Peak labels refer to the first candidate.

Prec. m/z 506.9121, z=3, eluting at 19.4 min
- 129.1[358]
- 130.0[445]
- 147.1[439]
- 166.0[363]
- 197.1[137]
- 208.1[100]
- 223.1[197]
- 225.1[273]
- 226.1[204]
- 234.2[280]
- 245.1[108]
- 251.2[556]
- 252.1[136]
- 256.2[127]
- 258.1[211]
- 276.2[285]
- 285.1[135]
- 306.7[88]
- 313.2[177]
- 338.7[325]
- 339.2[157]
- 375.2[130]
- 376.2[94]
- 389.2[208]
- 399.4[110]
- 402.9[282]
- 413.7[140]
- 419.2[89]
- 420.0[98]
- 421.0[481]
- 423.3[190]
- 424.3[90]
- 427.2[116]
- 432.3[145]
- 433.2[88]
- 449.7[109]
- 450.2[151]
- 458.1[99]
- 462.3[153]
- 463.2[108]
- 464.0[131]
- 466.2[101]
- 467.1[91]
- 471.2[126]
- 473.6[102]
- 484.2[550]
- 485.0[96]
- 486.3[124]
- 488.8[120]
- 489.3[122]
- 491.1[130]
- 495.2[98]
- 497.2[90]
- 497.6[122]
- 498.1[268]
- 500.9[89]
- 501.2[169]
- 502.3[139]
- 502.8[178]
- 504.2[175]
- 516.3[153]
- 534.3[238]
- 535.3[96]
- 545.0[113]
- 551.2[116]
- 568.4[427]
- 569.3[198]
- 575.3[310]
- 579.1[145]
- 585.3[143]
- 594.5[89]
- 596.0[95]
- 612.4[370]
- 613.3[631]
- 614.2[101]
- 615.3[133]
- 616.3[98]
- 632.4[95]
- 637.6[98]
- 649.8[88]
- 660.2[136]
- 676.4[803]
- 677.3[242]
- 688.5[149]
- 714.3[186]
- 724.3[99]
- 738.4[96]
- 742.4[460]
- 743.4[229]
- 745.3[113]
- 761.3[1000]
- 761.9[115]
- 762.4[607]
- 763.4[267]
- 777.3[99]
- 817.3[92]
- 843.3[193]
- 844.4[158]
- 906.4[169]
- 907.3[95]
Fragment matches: a1 or y1-H2O 129.1, y1 147.1, y2-NH3 245.1, b2 256.2, b3 313.2, y6++ 338.7, y7++ 389.2, b4 427.2, y4 432.3, b5 484.2, b6 613.3, b6 iso1 614.2, y12++ 632.4, y6 676.4, y6 iso1 677.3, b7 742.4, b7 iso1 743.4, y7 777.3, b8 843.3, y8 906.4, y8 iso1 907.3
Match: RVGNGEETPM[+15.9949]IGDK
Confidence in the match: 99%
Modified residues: oxidation on M10; Calculated monoisotopic mass: 1517.7144 Da; Precursor mass error: +0.0 ppm; Protein: Peptidyl-prolyl cis-trans isomerase FKBP5 (FKBP5, Q13451); Residues: 39-52; Protein's organism: Homo sapiens; Order not shown by the fragments: R1-V2, P9-M10, I11-D13

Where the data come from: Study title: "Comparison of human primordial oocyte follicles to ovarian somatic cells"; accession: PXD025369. The sample material stems from Homo sapiens. Conditions of this sample: clinical group: ovarian surgery patients. Protease used: trypsin. Data were collected with HCD fragmentation on Orbitrap Eclipse. Fragment tolerance: 0.5 m/z.